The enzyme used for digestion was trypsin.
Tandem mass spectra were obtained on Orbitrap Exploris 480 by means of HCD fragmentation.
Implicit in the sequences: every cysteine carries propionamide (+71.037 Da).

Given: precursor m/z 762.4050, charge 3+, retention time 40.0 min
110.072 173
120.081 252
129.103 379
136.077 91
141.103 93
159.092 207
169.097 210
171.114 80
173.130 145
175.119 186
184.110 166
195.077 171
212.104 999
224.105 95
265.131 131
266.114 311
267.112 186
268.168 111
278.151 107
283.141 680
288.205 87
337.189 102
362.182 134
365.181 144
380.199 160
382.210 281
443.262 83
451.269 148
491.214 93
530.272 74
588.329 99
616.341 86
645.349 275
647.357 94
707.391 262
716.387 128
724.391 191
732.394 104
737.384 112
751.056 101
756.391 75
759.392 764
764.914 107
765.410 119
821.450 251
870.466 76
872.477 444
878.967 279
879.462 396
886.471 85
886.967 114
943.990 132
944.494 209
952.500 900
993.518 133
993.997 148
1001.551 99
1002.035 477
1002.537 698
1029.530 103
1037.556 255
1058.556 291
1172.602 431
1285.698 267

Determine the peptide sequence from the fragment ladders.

The precursor has m/z 762.4050 and charge 3+, which gives a neutral mass of 2284.193 Da.

y ladder, starting at 19.018 for water plus a proton, read from the C-terminus:
y1 175.119: +156.101 = R
y2 288.205: +113.086 = L/I
y3 451.269: +163.064 = Y
y4 588.329: +137.060 = H
y5 645.349: +57.020 = G
y6 759.392: +114.043 = N
y7 872.477: +113.085 = L/I
y8 1058.556: +186.079 = W
y9 1172.602: +114.046 = N
y10 1285.698: +113.096 = L/I
From: last y ion; to: whole peptide (MH+); difference: 999.50 = a stretch of undetermined residues

The b series is read from the N-terminus and starts from a proton (1.007):
b2 212.104: +211.097 = a gap consistent with N + P
b3 283.141: +71.037 = A
b4 382.210: +99.069 = V

b 382.210 plus y 1285.698 differs from the neutral mass plus two protons by 618.30 = a stretch of undetermined residues

Combined: [211.097 Da]AV[618.30 Da]LNWLNGHYLR. These steps give only the mass of each gap. L stands for leucine or isoleucine, which have the same mass.

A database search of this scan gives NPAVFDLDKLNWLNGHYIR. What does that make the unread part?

211.097 Da is NP, whose residues add up to 211.096.
618.30 Da is FDLDK, whose residues add up to 618.301.
The whole peptide comes to 2284.175 Da, against 2284.193 measured.

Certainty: confident
Annotated peaks: 110.072 -> immonium H, 120.081 -> immonium F, 136.077 -> immonium Y, 141.103 -> int(PA-CO), 159.092 -> immonium W, 169.097 -> int(PA), 171.114 -> int(AV), 175.119 -> y1, 184.110 -> a2, 195.077 -> b2-NH3, 212.104 -> b2, 265.131 -> b3-H2O, 266.114 -> b3-NH3, 268.168 -> int(PAV), 283.141 -> b3, 288.205 -> y2, 365.181 -> b4-NH3, 380.199 -> y6^2, 382.210 -> b4, 451.269 -> y3, 491.214 -> int(FDLD), 588.329 -> y4, 645.349 -> y5, 707.391 -> y11^2, 724.391 -> y18^3, 756.391 -> precursor-H2O^3, 759.392 -> y6, 764.914 -> y12^2, 765.410 -> y12^2 isotope, 821.450 -> y13^2, 872.477 -> y7, 878.967 -> y14^2, 879.462 -> y14^2 isotope, 943.990 -> y15-NH3^2, 944.494 -> y15-NH3^2 isotope, 952.500 -> y15^2, 993.518 -> y16-NH3^2, 1002.035 -> y16^2, 1002.537 -> y16^2 isotope, 1037.556 -> y17^2, 1058.556 -> y8, 1172.602 -> y9, 1285.698 -> y10